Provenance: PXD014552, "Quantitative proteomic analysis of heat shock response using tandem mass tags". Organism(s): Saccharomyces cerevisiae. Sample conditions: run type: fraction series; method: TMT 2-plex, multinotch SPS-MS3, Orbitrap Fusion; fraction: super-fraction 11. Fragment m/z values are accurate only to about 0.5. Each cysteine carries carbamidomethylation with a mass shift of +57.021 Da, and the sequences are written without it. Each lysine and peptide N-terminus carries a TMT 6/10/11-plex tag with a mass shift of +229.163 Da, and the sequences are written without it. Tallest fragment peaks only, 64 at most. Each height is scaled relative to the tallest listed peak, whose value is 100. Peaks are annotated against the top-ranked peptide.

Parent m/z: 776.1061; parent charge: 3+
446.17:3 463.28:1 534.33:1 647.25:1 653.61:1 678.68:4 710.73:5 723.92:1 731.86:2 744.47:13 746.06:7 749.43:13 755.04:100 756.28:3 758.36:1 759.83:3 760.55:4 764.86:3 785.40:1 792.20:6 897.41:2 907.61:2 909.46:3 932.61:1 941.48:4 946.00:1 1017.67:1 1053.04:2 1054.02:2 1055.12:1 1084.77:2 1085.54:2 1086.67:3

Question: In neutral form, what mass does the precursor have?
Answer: First m/z − 1.00728, then × 3: 2325.296 Da.

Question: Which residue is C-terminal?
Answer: The residue is lysine (K).

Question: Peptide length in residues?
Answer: It has 14 residues.

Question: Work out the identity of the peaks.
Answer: 744.47 y5; 941.48 y12^2; 792.20 b9^2

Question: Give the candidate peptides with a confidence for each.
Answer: TDLM(+15.99)KNQNYPLASK (very high)

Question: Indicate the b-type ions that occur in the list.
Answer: b9.